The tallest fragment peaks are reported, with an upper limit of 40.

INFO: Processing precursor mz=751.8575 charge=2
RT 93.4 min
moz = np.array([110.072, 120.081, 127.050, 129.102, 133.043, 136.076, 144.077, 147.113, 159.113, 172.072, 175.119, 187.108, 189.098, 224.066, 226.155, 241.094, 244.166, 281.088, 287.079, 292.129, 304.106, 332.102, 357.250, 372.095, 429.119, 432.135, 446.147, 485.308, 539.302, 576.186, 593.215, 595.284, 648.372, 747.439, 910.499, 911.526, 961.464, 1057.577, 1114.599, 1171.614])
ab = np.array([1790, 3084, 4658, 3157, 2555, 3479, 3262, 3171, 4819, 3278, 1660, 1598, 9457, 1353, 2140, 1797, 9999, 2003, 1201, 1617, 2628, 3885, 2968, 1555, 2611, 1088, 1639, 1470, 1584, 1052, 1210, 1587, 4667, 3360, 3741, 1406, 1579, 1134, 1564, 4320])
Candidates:
* [+57.0215]-NC[+57.0215]GGFYVYQLPK (prob. 85%)
Elemental formula: C69H99N17O19S; Precursor mass error: -1.3 ppm; Explained intensity: 66%; Bonds covered: 11 of 11; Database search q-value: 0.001; Precursor neutral mass: 1501.700 Da
Fragment annotation: {"y2": 244.166, "y5": 648.372, "y10": 1171.614, "b2": 332.102, "y7": 910.499, "Imm-Y": 136.076, "y6": 747.439, "b1": 172.072, "a1": 144.077, "y1": 147.113, "y1-H2O": 129.102, "Imm-F": 120.081, "y3": 357.250, "a2": 304.106, "b4-NH3": 429.119, "Imm-C(cam)": 133.043, "y2-H2O": 226.155, "b4": 446.147, "internal YQ": 292.129, "y9": 1114.599, "b3-NH3": 372.095, "y4": 485.308, "b5": 593.215, "y8": 1057.577, "b5-NH3": 576.186}

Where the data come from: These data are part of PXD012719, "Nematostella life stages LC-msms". The biological material was derived from Nematostella vectensis. Protein digestion was performed with trypsin. Instrument: Q Exactive; fragmentation: HCD.